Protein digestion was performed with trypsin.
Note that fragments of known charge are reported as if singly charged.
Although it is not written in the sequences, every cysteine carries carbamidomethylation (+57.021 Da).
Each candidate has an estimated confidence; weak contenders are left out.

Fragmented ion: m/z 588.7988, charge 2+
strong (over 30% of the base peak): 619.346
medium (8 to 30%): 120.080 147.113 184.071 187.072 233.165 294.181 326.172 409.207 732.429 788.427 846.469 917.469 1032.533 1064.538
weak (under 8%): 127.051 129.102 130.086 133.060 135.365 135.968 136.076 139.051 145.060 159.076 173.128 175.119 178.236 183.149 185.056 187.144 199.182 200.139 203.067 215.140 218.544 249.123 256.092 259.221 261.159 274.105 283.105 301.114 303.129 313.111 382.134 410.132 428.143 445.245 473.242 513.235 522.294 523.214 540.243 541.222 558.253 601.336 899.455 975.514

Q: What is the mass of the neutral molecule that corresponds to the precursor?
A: The expression (m/z − 1.00728) × 2 evaluates to 1175.583 Da.

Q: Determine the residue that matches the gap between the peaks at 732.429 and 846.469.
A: Taking the difference yields 114.040, in agreement with asparagine (N), residue mass 114.043.

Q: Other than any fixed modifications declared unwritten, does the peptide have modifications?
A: The answer is no.

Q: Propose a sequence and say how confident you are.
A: GSGENLPIDFK 99%

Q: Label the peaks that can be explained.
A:
120.080 → F immonium
127.051 → b2-H2O
129.102 → y1-H2O
130.086 → y1-NH3
145.060 → b2
147.113 → y1
159.076 → int. GE-CO
184.071 → b3-H2O
187.072 → int. GE
256.092 → int. SGE-H2O
274.105 → int. SGE
283.105 → int. GEN-H2O
294.181 → y2
301.114 → int. GEN
313.111 → b4-H2O
326.172 → int. PID
409.207 → y3
428.143 → b5-NH3
473.242 → int. PIDF
522.294 → y4
540.243 → b6-H2O
541.222 → b6-NH3
558.253 → b6
601.336 → y5-H2O
619.346 → y5
732.429 → y6
846.469 → y7
975.514 → y8
1032.533 → y9

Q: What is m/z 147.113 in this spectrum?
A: The m/z 147.113 peak is y1, meaning the last residue (K), charge 1+.

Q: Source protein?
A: phosphatidylinositol 3-kinase (LOC113504471, A0A7E5WPH3, Trichoplusia ni), residues 963 to 973.

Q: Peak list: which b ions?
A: b2 and b6.

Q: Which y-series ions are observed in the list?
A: y1, y2, y3, y4, y5, y6, y7, y8 and y9.